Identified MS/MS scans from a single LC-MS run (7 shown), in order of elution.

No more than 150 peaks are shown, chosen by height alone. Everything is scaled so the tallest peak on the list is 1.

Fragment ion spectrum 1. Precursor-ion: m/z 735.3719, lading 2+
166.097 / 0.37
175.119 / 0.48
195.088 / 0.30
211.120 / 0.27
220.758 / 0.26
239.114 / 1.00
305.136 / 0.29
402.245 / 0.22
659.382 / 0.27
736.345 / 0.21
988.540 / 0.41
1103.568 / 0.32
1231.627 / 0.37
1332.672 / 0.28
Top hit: HTQDTVEKENLR
Confidence: confident, 99%
Modifications: none
Molecular formula: C60H100N20O23
Error: +1.5 ppm
Source protein: Proto-oncogene vav (VAV1, F6VK33)
Species: Equus caballus
Fragment annotation: b2 at 239.114, y1 at 175.119, y8 at 988.540, y10 at 1231.627, y9 at 1103.568, y11 at 1332.672, a2 at 211.120, y5 at 659.382, y3 at 402.245

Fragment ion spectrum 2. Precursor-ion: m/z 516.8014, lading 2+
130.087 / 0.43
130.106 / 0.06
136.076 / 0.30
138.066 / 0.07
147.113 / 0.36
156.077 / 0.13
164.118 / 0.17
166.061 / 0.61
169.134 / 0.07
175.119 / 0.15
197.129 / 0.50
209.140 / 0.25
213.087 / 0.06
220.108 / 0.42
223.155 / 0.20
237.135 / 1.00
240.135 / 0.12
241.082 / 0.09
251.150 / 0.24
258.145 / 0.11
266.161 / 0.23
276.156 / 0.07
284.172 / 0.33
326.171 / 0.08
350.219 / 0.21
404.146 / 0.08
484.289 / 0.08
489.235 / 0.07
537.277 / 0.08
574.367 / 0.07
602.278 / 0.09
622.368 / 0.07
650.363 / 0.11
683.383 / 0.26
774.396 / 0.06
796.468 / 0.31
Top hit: VHLAQSLHK
Confidence: confident, 99%
Modifications: none
Molecular formula: C46H77N15O12
Error: +0.6 ppm
Source protein: Exportin-2 (CSE1L, A0A9L0TK79)
Species: Equus caballus
Fragment annotation: b2 at 237.135, y1-NH3 at 130.087, y1 at 147.113, y2 at 284.172, y7 at 796.468, y6 at 683.383, a2 at 209.140, internal-HL at 251.150, y2-H2O at 266.161, b3 at 350.219, internal-HL-CO at 223.155, y4 at 484.289

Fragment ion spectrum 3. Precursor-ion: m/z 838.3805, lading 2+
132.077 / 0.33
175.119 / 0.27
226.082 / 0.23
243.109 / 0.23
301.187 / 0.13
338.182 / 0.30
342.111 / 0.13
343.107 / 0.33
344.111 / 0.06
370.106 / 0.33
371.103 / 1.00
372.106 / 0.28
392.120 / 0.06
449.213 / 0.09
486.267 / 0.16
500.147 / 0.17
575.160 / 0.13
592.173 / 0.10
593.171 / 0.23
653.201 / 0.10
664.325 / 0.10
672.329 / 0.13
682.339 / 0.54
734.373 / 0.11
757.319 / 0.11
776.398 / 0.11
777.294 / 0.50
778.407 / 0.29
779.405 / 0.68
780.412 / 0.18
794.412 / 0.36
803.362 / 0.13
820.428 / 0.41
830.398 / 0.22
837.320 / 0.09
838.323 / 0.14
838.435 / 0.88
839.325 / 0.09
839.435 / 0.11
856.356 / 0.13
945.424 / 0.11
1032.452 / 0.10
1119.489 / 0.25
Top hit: NQGSGLSSDGTGEGQGPK
Confidence: probable, 90%
Modifications: none
Molecular formula: C65H106N22O30
Error: +1.1 ppm
Fragment annotation: y12 at 1119.489, b2 at 243.109, b2-NH3 at 226.082, y9 at 830.398, y5 at 486.267, y7 at 672.329, y3 at 301.187, y10 at 945.424, y11 at 1032.452

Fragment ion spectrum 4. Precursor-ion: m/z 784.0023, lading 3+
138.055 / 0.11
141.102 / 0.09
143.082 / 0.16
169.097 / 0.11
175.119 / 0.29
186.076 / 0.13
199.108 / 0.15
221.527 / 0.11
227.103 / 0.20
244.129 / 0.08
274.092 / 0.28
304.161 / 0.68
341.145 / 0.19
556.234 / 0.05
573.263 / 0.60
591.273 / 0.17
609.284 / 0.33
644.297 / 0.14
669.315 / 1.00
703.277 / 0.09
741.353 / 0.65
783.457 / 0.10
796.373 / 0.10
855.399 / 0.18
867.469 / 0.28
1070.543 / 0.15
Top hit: AATGEDYKADC(cam)SPENPAPGDER
Confidence: probable, 90%
Modifications: carbamidomethylation on C11
Molecular formula: C95H144N28O40S
Error: +1.5 ppm
Source protein: Tryptophan--tRNA ligase, cytoplasmic (WARS1, A0A9L0R368)
Species: Equus caballus
Fragment annotation: y2 at 304.161, y7 at 741.353, y5 at 573.263, y1 at 175.119, internal-PE at 227.103, internal-PEN at 341.145, y8 at 855.399, b2 at 143.082, internal-PE-CO at 199.108, y6 at 644.297, internal-PA at 169.097, internal-PA-CO at 141.102, b3 at 244.129, y5-NH3 at 556.234

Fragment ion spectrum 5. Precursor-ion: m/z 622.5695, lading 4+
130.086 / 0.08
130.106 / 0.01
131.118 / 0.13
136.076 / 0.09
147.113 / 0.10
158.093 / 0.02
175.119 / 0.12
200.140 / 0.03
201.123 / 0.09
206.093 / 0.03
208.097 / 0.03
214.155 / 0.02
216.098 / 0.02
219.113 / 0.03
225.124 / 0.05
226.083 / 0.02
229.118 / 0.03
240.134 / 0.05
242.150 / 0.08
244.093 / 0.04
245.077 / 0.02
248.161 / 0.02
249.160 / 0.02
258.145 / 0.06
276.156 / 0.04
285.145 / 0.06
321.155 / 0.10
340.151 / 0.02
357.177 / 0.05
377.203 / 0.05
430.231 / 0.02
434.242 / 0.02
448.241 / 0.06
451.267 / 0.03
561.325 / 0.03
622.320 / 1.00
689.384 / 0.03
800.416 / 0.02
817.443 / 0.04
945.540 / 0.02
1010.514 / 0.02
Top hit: LQDLQGEKDALDSEKQQIATEK
Confidence: probable, 90%
Modifications: none
Molecular formula: C104H175N29O41
Error: -0.5 ppm
Source protein: Protein diaphanous homolog 1 (DIAPH1, F6Y6I7)
Species: Equus caballus
Fragment annotation: y1 at 147.113, internal-DL-CO at 201.123, b2 at 242.150, y1-NH3 at 130.086, y2-H2O at 258.145, y4 at 448.241, y3 at 377.203, b3 at 357.177, b2-NH3 at 225.124, internal-QD at 244.093, y7 at 817.443, y2 at 276.156, internal-DL at 229.118, y5 at 561.325, y6 at 689.384, y7-NH3 at 800.416, y4-H2O at 430.231, a2 at 214.155, y8 at 945.540, b3-NH3 at 340.151, internal-QD-CO at 216.098

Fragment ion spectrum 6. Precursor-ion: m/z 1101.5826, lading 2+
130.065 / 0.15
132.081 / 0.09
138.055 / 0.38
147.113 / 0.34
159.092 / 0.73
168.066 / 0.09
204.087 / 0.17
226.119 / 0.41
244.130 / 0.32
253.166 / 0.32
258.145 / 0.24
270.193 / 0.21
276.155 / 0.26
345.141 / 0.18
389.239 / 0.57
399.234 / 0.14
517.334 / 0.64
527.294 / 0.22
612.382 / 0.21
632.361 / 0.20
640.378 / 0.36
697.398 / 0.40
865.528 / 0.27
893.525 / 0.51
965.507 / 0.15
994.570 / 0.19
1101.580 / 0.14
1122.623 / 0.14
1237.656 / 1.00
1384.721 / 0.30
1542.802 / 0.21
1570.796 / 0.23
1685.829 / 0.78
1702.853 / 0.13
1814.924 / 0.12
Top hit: LREQLGPVTQDFWDKLEK
Confidence: confident, 99%
Modifications: none
Molecular formula: C100H156N26O30
Error: +1.2 ppm
Source protein: Apolipoprotein A-I (APOA1, A0A9L0RR06)
Species: Equus caballus
Fragment annotation: b11 at 1237.656, b14 at 1685.829, immonium W at 159.092, y4 at 517.334, y3 at 389.239, b8 at 893.525, b6 at 697.398, b5 at 640.378, y1 at 147.113, internal-DK at 244.130, b2-NH3 at 253.166, b12 at 1384.721, a8 at 865.528, y2 at 276.155, y2-H2O at 258.145, b13 at 1570.796, b4 at 527.294, a5 at 612.382, b2 at 270.193, a13 at 1542.802, y5 at 632.361, b9 at 994.570, internal-TQD at 345.141, y7 at 965.507, b3 at 399.234, b10 at 1122.623, parent 2+ at 1101.580

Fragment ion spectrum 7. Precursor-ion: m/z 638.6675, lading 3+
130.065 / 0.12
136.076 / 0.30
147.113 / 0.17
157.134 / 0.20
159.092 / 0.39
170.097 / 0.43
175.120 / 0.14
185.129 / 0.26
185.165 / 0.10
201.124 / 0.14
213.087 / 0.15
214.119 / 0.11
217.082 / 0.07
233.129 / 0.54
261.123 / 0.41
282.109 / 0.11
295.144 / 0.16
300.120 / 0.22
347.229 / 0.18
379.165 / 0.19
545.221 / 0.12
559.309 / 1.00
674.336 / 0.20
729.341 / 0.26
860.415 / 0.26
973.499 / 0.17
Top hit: IAVGSDADLVIWDPDSIK
Confidence: probable, 90%
Modifications: none
Molecular formula: C86H136N20O29
Error: +1.3 ppm
Source protein: Dihydropyrimidinase-related protein 2 (DPYSL2, A0A9L0SPS8)
Species: Equus caballus
Fragment annotation: y5 at 559.309, immonium W at 159.092, y7 at 860.415, b2 at 185.129, b8 at 729.341, internal-PDS at 300.120, a2 at 157.134, y6 at 674.336, y3 at 347.229, y8 at 973.499, y1 at 147.113, internal-DP at 213.087, internal-SI at 201.124, internal-PDS-H2O at 282.109

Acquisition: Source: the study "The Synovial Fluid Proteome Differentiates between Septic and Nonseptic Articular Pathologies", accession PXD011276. Origin (species): Equus caballus. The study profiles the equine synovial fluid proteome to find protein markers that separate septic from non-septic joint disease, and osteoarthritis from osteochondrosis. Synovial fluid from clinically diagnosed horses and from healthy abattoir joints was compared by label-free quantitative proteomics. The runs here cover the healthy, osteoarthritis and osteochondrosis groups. Recorded for this sample: material: synovial fluid; health: healthy; collection: post mortem, abattoir; extract: ProteoMiner low-abundance protein enrichment, on-bead tryptic digest. Protease for the digest: trypsin. The mass spectrometer used for acquisition was Q Exactive.